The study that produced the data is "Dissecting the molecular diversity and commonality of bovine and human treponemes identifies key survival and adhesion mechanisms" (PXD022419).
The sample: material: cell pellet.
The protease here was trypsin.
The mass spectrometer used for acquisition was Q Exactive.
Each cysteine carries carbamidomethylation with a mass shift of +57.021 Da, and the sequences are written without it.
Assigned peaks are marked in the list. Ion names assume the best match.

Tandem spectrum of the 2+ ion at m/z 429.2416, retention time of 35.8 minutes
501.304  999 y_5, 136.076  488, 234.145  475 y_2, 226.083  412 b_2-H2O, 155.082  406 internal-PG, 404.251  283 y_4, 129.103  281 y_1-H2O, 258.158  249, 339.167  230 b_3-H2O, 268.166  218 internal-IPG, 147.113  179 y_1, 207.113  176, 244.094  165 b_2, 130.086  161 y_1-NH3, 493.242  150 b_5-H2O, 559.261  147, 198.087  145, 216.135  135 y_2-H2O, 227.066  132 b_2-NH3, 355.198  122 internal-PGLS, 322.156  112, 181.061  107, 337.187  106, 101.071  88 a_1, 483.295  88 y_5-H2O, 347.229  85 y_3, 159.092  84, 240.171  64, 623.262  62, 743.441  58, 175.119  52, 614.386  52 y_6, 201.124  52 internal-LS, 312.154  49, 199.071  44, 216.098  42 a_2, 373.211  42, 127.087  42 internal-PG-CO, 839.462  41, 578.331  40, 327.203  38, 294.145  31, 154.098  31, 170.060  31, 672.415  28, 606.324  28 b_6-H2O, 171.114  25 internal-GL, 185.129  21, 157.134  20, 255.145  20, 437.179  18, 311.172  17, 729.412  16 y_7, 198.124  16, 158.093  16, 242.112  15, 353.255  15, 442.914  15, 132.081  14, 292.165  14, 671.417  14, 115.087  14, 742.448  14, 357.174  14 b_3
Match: QDIPGLSK [near certain, 99%]
PTMs: none; Calculated mass: 856.4654 Da; Intensity explained: 66%; Bond coverage: 7 of 7; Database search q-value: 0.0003